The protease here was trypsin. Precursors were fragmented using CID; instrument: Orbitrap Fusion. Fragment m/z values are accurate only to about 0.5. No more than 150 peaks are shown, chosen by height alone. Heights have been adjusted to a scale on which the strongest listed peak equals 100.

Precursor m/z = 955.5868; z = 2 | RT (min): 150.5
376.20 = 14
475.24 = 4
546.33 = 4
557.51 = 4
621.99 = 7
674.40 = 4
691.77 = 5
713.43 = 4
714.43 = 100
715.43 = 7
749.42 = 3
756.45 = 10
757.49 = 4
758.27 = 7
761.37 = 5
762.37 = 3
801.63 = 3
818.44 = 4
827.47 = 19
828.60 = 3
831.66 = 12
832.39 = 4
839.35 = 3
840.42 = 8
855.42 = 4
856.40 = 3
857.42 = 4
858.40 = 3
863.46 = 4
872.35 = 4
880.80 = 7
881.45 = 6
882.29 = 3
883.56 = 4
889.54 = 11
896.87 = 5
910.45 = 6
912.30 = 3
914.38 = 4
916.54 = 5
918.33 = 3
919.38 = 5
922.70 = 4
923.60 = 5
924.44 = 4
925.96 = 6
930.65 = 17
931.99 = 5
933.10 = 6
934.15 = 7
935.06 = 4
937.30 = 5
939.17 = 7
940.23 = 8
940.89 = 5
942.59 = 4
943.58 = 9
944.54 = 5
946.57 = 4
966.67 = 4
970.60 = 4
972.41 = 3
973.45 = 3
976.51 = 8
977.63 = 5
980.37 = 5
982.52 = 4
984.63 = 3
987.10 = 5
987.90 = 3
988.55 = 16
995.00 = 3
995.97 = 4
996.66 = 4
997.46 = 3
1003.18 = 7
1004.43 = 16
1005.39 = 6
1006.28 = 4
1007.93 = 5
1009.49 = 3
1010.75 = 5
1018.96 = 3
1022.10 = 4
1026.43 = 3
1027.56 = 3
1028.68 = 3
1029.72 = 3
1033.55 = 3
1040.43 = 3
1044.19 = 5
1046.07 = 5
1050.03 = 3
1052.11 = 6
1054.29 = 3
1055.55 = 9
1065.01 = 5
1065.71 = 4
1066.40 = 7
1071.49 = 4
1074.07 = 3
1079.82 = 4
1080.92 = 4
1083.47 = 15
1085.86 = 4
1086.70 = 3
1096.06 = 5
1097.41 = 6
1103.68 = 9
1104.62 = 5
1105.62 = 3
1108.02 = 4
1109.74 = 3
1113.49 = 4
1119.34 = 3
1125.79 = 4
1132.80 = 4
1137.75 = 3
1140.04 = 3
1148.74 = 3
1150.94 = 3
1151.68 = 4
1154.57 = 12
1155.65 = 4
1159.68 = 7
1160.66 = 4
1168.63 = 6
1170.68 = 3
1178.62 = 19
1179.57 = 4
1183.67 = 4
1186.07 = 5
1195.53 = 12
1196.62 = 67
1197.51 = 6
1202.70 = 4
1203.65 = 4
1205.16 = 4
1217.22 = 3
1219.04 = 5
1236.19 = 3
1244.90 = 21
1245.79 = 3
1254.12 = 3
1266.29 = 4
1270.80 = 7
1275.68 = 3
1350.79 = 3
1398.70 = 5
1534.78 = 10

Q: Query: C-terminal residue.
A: That is lysine (K).

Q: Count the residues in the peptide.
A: Length: 16 residues.

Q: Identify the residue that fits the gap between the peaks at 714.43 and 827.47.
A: The difference is 113.04, which corresponds to leucine or isoleucine (L/I), residue mass 113.08.

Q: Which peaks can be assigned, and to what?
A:
376.20 → y(1) +K[TMT6plex]
714.43 → y(4) +PQL
827.47 → y(5) +I
1055.55 → y(7) +DI
1183.67 → y(8) +Q
1398.70 → y(11) +GAS
855.42 → b(9)
1083.47 → b(11) +DI
1196.62 → b(12) +I
1534.78 → b(15) +PQL
1178.62 → b(12)-H2O
1275.68 → b(13)-H2O
715.43 → y(4) iso1
828.60 → y(5) iso1
856.40 → b(9) iso1
1197.51 → b(12) iso1

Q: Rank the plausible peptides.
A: {"VTLVVGASQDIIPQLK[TMT6plex]": 0.90}

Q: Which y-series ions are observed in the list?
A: y1, y4, y5, y7, y8 and y11.

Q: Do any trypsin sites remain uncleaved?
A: No site was missed.

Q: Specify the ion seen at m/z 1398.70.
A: Ion: y(11). m/z: 1398.70. Corresponds to the last 11 residues (GASQDIIPQLK), charge 1+.

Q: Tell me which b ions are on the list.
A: b9, b11, b12 and b15.